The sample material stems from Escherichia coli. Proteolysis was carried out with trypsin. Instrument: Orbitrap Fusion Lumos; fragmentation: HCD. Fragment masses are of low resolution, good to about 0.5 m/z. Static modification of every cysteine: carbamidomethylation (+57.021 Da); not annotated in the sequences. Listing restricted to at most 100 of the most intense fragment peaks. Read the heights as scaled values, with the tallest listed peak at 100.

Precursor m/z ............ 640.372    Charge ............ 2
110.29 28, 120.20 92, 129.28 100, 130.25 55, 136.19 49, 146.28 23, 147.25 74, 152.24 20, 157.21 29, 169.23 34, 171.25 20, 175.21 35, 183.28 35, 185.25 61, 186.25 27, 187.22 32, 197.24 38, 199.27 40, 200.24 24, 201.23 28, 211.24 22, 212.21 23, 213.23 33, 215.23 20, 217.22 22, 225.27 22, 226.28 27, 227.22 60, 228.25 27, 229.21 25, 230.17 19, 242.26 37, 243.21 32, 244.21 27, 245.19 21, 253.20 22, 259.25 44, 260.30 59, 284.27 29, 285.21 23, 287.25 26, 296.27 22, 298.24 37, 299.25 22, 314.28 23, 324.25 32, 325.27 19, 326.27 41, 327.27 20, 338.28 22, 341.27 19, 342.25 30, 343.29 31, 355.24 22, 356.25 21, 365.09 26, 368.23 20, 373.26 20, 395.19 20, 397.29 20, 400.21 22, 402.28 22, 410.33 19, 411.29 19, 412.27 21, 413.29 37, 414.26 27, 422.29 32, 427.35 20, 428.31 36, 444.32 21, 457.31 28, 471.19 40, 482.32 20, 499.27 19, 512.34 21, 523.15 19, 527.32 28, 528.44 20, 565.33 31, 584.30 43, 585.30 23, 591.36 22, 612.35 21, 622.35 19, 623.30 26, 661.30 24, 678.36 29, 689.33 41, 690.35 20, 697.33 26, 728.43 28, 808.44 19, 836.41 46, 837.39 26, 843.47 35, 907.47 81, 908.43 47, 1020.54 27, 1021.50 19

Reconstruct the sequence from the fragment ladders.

A precursor at m/z 640.372 with charge 2+ means a neutral mass of 1278.729 Da.

y series, C-terminal end first, starting from the mass of water plus a proton (19.018):
y1 147.25: +128.23 = K/Q
y2 260.30: +113.05 = L/I
y3 373.26: +112.96 = L/I
y4 444.32: +71.06 = A
y5 591.36: +147.04 = F
y6 728.43: +137.07 = H
y7 843.47: +115.04 = D
Remainder from the last y ion to MH+: 436.27 = residues left unassigned

The b series is read from the N-terminus and starts from a proton (1.007):
b? 324.25: +323.24 = a gap (could be C(+57.02) + Y, or H + W, in either order)
b? 689.33: +365.08 = residues left unassigned
b? 836.41: +147.08 = F
b? 907.47: +71.06 = A
b? 1020.54: +113.07 = L/I
MH+ minus water minus the last b ion: 241.19 = a gap (could be K/Q + L/I, in either order)

Between the cleavages of b 324.25 and y 843.47, by the precursor mass: 113.02 = L/I

These steps get as far as [323.24 Da]LDHFALL(K/Q), leaving the gaps open. L stands for leucine or isoleucine, which have the same mass.

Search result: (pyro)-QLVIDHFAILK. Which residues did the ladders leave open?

- (pyro)-QLV: calculated 323.185, observed 323.24
Whole peptide: calculated 1278.734 Da, measured 1278.729.

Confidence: confident
Fragment assignments: {"120.20": "immonium F", "147.25": "y1", "197.24": "a2", "242.26": "y2-H2O", "260.30": "y2", "296.27": "a3 or y5(2+)", "324.25": "b3", "355.24": "y3-H2O", "373.26": "y3", "422.29": "y7(2+)", "444.32": "y4", "591.36": "y5", "689.33": "b6", "690.35": "b6 13C", "728.43": "y6", "836.41": "b7", "837.39": "b7 13C", "843.47": "y7", "907.47": "b8", "908.43": "b8 13C", "1020.54": "b9", "1021.50": "b9 13C"}